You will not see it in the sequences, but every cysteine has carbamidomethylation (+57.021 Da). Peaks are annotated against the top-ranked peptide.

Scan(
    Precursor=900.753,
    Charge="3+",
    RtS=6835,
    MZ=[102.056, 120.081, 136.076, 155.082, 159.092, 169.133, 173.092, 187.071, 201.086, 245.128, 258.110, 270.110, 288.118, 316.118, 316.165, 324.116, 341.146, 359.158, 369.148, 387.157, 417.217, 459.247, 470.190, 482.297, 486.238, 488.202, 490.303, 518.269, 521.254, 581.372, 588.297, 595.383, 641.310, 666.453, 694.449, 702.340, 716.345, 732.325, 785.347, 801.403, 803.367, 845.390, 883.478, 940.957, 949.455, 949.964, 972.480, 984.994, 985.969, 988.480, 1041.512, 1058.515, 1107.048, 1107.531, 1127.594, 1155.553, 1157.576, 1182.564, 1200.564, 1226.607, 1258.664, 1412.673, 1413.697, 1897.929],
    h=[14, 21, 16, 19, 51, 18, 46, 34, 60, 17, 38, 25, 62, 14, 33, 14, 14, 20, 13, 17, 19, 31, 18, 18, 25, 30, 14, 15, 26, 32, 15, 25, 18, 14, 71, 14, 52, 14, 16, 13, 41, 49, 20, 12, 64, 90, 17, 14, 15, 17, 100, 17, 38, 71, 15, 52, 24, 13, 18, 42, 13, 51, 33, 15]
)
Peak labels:
ion	m/z
y3 +HRF	459.247
y4 +E	588.297
y6 +GA	716.345
y7 +E	845.390
y9 +PV	1041.512
y9^2+	521.254
y10 +N	1155.553
y11 +A	1226.607
y12 +W	1412.673
y17	1897.929
y17^2+	949.455
y18^2+ +A	984.994
y19^2+ +F	1058.515
y20^2+ +P	1107.048
y21^2+ +T	1157.576
b2 +AE	201.086
b3 +G	258.110
b4 +E	387.157
b5 +T	488.202
b7 +PF	732.325
b8 +A	803.367
y5-H2O	641.310
y17-NH3^2+	940.957
b4-H2O	369.148
b5-H2O	470.190
b8-H2O	785.347
a2	173.092
a4	359.158
internal PG	155.082
internal EG	187.071
internal PF	245.128
internal GET-H2O	270.110
internal GET	288.118
internal EGE	316.118
internal PFA	316.165
internal TPFA	417.217
internal PGMTV	486.238
E immonium	102.056
F immonium	120.081
W immonium	159.092
y17^2+ M+1	949.964
Interpretation: AEGETPFAPGMTVWANPVEGAEHRF, 0.99
Modified residues: none; Molecular formula: C121H174N32O37S; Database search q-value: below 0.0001; Neutral mass: 2699.237 Da

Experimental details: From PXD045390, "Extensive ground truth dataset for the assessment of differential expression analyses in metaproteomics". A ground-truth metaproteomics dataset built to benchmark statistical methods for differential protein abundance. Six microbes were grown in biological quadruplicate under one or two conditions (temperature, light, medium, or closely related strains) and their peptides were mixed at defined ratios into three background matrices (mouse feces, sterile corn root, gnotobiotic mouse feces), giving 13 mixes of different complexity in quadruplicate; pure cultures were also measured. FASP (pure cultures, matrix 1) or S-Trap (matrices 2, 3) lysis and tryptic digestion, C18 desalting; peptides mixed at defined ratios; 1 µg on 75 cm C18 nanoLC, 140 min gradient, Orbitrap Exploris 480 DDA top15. Digestion was done with trypsin. Fragmentation: HCD; instrument: Orbitrap Exploris 480.